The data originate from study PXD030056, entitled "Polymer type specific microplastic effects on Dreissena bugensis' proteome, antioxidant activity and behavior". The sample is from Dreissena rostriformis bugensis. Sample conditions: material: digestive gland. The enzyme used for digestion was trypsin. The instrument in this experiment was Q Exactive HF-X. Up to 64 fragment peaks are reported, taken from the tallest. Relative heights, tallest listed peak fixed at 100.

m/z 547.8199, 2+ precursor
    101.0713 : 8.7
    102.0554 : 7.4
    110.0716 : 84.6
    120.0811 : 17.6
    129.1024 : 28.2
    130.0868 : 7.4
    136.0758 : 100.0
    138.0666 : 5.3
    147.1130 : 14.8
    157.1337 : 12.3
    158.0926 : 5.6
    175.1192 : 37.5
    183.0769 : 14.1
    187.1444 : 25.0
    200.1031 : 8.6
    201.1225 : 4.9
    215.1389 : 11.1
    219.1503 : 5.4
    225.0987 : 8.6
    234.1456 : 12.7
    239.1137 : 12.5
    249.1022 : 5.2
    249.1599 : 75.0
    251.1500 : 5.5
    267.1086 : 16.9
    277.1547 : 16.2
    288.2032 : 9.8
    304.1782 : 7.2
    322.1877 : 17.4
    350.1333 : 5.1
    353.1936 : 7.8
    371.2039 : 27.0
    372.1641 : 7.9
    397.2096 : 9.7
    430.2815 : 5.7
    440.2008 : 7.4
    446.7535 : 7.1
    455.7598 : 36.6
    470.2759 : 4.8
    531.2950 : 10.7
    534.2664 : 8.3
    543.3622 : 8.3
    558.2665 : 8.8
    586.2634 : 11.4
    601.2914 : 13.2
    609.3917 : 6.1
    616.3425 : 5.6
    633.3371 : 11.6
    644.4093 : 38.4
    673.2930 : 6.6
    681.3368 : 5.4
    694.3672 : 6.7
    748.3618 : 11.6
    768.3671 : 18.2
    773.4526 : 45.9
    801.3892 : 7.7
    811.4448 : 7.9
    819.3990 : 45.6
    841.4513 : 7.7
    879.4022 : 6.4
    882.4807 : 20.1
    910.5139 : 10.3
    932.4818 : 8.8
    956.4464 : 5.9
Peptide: ALHETLIAAR
Match confidence: 99%
Competing matches: n/a
Modifications: none
Formula: C48H83N15O14
Calculated mass: 1093.6244 Da
Error: +0.8 ppm
Intensity explained: 32%
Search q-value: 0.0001
From protein: Eukaryotic translation initiation factor 3 subunit M (DPMN_000778, A0A9D4MK79)
Order taken from the database: A1-L2, I7-A9
Ions assigned: 110.0716 [imm. H] | 773.4526 [y7] | 644.4093 [y6] | 175.1192 [y1] | 455.7598 [y8^2] | 322.1877 [b3] | 157.1337 [a2] | 910.5139 [y8] | 534.2664 [b5-H2O] | 543.3622 [y5] | 102.0554 [imm. E] | 304.1782 [b3-H2O] | 446.7535 [y8-H2O^2] | 430.2815 [y4] | 158.0926 [y1-NH3]